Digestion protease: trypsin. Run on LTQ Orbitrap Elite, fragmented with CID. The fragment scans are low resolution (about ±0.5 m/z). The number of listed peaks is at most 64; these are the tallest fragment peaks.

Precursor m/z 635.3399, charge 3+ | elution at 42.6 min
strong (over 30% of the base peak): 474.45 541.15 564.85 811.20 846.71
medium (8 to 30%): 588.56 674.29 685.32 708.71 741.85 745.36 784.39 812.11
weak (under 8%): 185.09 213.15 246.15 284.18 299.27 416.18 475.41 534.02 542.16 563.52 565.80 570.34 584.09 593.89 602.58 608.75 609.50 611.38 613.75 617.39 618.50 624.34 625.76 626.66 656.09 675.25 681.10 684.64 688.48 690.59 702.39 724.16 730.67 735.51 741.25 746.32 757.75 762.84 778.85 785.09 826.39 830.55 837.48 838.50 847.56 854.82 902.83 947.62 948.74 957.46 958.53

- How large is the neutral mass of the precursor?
  The expression (m/z − 1.00728) × 3 evaluates to 1902.998 Da.

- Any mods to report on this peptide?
  No modifications to list.

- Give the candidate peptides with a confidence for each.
  VLAPGSYPGDPHQPIEVK (confident, 99%)

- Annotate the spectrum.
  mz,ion
213.15,b2
284.18,b3
474.45,y8^2+
541.15,y15^3+
564.85,y16^3+
688.48,b7
708.71,b14^2+
811.20,y15^2+
846.71,y16^2+
957.46,b10
958.53,b10 iso1

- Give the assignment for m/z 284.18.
  It is b3 at m/z 284.18: the first 3 residues (VLA), charge 1+.

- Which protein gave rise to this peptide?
  Tol-Pal system protein TolB (tolB, A0A1E7YMV8), residues 71 to 88; it is shared, with other genes numbering 1.

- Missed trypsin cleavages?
  No, none.

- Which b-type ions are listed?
  b2, b3, b7, b10 and b14.